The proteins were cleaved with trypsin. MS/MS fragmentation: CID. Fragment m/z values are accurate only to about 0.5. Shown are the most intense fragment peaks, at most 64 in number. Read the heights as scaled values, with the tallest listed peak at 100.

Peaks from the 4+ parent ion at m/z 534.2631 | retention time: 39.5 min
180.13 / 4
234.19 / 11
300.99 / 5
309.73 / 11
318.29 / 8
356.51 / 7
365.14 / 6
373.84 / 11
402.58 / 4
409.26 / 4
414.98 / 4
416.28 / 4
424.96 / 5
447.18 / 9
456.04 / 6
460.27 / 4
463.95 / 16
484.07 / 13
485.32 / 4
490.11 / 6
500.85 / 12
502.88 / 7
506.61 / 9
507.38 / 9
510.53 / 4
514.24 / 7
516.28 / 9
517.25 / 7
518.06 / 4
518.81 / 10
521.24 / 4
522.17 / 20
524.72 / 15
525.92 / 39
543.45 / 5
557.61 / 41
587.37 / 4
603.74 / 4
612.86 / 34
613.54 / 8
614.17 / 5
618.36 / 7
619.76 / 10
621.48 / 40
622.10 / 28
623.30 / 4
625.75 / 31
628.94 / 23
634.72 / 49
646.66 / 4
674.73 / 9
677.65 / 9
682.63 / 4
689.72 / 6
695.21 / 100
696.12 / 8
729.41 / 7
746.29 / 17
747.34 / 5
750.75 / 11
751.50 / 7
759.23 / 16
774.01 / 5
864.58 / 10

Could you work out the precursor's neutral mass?
It comes to 2133.023 Da, via (m/z − 1.00728) × 4.

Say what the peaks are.
- 234.19: y2+
- 373.84: b6++
- 460.27: y4+
- 463.95: y12+++
- 484.07: y9++
- 490.11: b4+
- 506.61: y13+++
- 557.61: y10++
- 613.54: b10++
- 618.36: b5+
- 621.48: y11++
- 625.75: y16+++
- 634.72: b16+++
- 695.21: y12++
- 746.29: b6+
- 747.34: b6+ isotope
- 759.23: y13++
- 774.01: b13++

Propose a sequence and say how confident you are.
1) LM[Oxidation]DNQQFQFGHALKPESK | 0.99

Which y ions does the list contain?
y2, y4, y9, y10, y11, y12, y13 and y16.

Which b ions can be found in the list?
b4, b5, b6, b10, b13 and b16.